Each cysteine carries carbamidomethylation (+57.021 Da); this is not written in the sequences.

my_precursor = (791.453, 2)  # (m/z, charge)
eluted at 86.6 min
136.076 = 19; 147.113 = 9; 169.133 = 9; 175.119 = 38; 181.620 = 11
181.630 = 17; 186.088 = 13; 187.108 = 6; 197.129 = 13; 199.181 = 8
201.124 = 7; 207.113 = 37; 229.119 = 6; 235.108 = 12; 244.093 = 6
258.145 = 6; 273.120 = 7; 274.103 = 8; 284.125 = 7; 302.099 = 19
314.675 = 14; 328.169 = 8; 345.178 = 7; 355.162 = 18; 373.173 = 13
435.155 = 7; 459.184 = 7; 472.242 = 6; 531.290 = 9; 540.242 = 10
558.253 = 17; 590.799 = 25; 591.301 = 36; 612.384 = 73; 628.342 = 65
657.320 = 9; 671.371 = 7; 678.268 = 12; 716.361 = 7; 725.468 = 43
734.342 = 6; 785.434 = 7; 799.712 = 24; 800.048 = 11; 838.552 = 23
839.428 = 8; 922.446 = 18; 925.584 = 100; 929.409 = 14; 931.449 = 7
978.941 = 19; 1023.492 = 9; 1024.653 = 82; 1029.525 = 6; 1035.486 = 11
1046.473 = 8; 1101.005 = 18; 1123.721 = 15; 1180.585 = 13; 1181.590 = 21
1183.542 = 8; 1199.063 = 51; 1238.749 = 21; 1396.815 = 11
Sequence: GQSADVVSIIPVLQR 0.99
Modifications: none
Chemical formula: C69H120N20O22
Theoretical neutral mass: 1580.8886 Da
Intensity explained: 46%
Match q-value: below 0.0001
Precursor neutral mass: 1580.891 Da
Order not shown by the fragments: G1-Q2, P11-Q14
Identified fragments:
136.076 = 19 ?; 147.113 = 9 ?; 169.133 = 9 internal PV-CO; 175.119 = 38 y1; 181.620 = 11 ?
181.630 = 17 ?; 186.088 = 13 b2; 187.108 = 6 internal VS; 197.129 = 13 internal PV; 199.181 = 8 ?
201.124 = 7 internal SI; 207.113 = 37 ?; 229.119 = 6 ?; 235.108 = 12 ?; 244.093 = 6 ?
258.145 = 6 ?; 273.120 = 7 b3; 274.103 = 8 internal SAD; 284.125 = 7 ?; 302.099 = 19 ?
314.675 = 14 ?; 328.169 = 8 ?; 345.178 = 7 ?; 355.162 = 18 ?; 373.173 = 13 internal SADV
435.155 = 7 ?; 459.184 = 7 b5; 472.242 = 6 ?; 531.290 = 9 ?; 540.242 = 10 b6-H2O
558.253 = 17 b6; 590.799 = 25 ?; 591.301 = 36 ?; 612.384 = 73 y5; 628.342 = 65 ?
657.320 = 9 b7; 671.371 = 7 ?; 678.268 = 12 ?; 716.361 = 7 ?; 725.468 = 43 y6
734.342 = 6 ?; 785.434 = 7 ?; 799.712 = 24 ?; 800.048 = 11 ?; 838.552 = 23 y7
839.428 = 8 b9-H2O; 922.446 = 18 ?; 925.584 = 100 y8; 929.409 = 14 ?; 931.449 = 7 ?
978.941 = 19 ?; 1023.492 = 9 ?; 1024.653 = 82 y9; 1029.525 = 6 ?; 1035.486 = 11 ?
1046.473 = 8 ?; 1101.005 = 18 ?; 1123.721 = 15 y10; 1180.585 = 13 ?; 1181.590 = 21 ?
1183.542 = 8 ?; 1199.063 = 51 ?; 1238.749 = 21 y11; 1396.815 = 11 y13

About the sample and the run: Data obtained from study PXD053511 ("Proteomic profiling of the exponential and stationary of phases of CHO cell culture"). The sample under study is from Cricetulus griseus. Sample details: strain: CHO-K1GS (non-antibody producing); material: cell pellet; medium: CD FortiCHO with 4 mM L-glutamine; treatment: cycloheximide before harvest; dose: 100 µg/ml for 5 min; time: 96 h (exponential phase). The digest was prepared with trypsin. The mass spectrometer used was Orbitrap Eclipse, with HCD as the fragmentation method.